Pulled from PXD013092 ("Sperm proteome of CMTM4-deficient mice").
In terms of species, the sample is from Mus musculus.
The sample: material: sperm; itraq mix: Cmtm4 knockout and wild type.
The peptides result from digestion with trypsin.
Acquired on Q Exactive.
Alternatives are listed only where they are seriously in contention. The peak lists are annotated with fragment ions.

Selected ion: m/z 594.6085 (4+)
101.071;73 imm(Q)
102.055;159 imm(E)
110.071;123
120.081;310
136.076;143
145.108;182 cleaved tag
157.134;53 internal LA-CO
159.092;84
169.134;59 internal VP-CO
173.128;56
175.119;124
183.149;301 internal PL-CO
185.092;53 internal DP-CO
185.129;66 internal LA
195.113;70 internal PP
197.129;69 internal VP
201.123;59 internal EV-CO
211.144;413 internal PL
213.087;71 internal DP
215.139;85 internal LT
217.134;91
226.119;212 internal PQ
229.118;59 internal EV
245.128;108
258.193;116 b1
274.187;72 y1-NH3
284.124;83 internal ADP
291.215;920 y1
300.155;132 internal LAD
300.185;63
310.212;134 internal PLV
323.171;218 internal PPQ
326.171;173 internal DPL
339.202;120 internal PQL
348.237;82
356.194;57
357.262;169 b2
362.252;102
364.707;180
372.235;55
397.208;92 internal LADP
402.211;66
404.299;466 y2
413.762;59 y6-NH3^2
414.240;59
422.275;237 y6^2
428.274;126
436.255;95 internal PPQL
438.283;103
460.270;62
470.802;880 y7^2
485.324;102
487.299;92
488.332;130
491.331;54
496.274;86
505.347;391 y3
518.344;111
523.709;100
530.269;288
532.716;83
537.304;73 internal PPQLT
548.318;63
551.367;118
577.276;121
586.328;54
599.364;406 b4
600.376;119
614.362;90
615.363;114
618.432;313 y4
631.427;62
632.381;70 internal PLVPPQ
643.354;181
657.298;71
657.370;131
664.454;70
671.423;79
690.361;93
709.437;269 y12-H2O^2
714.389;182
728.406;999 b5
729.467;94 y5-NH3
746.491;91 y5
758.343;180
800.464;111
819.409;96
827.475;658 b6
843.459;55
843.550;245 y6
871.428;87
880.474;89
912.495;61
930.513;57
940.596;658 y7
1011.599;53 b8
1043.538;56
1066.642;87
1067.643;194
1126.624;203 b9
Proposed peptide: (itraq4)-LVNQEVLADPLVPPQLTIK(itraq4) [99%]
Modifications: an iTRAQ 4-plex tag on the N-terminus and an iTRAQ 4-plex tag on K19 | Calculated mass: 2374.4079 Da | Backbone bonds with an ion: 14 of 18 | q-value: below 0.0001 | Protein match: NADH-ubiquinone oxidoreductase 75 kDa subunit, mitochondrial (Ndufs1, Q91VD9) | Taxon: Mus musculus | Neutral mass: 2374.405 Da | Order not fixed by the main ion series: N3-Q4, L7-A8, P10-V12